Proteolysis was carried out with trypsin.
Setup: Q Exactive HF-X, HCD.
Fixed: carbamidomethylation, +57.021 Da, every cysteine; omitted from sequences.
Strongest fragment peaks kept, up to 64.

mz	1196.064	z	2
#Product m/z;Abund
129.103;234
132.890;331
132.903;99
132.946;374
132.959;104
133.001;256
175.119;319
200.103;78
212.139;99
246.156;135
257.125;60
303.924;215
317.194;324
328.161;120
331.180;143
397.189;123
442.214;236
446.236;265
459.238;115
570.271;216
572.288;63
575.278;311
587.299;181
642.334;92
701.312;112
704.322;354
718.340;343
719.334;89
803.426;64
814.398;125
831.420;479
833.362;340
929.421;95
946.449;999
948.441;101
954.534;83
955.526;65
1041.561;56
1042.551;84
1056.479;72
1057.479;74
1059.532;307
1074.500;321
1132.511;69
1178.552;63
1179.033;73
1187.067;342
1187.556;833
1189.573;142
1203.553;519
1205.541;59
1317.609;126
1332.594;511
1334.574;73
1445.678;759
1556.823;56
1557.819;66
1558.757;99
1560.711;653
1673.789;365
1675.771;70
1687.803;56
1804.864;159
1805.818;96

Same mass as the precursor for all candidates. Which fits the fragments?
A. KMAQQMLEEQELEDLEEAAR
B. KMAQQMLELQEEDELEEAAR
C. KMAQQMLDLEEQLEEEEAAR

C

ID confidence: 0.99
What each peak is:
946.449 b8+
1187.556 prec-NH3++
1445.678 b12+
1560.711 y13+
1203.553 y10+
1332.594 y11+
831.420 b7+
1673.789 y14+
704.322 y6+
718.340 b6+
1187.067 prec-H2O++
833.362 y7+
317.194 y3+
1074.500 y9+
175.119 y1+
575.278 y5+
1059.532 b9+
446.236 y4+
442.214 b4-NH3+
570.271 b5-NH3+
587.299 b5+
331.180 b3+
246.156 y2+
1317.609 b11+
814.398 b7-NH3+
328.161 AQQ internal
459.238 b4+
701.312 b6-NH3+
1558.757 b13+
929.421 b8-NH3+
200.103 AQ internal
1057.479 y9-NH3+
803.426 a7+
257.125 QQ internal
1687.803 b14+